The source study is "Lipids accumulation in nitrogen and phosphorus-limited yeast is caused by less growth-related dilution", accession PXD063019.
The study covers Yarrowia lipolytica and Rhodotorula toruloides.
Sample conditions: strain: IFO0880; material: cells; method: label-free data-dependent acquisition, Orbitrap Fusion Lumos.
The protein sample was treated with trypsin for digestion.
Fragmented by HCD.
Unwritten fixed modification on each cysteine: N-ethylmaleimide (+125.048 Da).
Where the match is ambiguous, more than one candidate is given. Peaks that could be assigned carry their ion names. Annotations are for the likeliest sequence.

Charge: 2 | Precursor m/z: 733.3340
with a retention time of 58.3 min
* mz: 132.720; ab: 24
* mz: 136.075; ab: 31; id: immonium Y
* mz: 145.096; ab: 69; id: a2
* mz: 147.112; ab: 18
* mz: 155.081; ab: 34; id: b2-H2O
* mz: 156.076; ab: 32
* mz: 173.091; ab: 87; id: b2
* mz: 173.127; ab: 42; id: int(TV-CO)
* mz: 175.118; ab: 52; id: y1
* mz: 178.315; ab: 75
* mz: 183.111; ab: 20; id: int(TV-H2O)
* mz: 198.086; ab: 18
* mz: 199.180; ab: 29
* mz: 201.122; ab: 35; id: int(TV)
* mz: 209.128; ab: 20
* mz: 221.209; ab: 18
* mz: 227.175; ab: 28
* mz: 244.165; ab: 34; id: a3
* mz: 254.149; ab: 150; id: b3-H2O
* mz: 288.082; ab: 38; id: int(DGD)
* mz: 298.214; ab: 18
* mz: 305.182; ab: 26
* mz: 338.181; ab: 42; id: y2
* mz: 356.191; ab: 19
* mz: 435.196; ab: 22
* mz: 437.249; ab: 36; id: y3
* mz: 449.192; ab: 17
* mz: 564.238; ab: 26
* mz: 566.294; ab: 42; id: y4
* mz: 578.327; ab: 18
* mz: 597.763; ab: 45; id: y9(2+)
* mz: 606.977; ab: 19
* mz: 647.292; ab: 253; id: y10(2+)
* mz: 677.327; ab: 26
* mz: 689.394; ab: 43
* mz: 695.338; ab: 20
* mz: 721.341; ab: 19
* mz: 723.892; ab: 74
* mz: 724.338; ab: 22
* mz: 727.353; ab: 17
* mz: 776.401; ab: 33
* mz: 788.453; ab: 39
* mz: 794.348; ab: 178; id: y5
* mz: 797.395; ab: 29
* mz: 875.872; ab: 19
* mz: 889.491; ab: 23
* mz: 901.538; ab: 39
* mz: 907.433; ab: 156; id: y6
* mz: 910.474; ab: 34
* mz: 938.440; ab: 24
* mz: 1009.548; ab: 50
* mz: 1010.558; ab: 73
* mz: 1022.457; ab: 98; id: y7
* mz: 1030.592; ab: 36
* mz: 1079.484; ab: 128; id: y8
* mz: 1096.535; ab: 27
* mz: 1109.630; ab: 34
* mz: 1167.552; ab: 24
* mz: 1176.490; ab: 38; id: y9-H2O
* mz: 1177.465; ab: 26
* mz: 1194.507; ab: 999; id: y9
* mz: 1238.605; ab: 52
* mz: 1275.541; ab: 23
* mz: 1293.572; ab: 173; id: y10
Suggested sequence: ATVDGDLCEVYR [confident]
Calculated mass: 1464.6555 Da
Explained intensity: 69%
Bonds covered: 10 of 11
Order taken from the database: A1-T2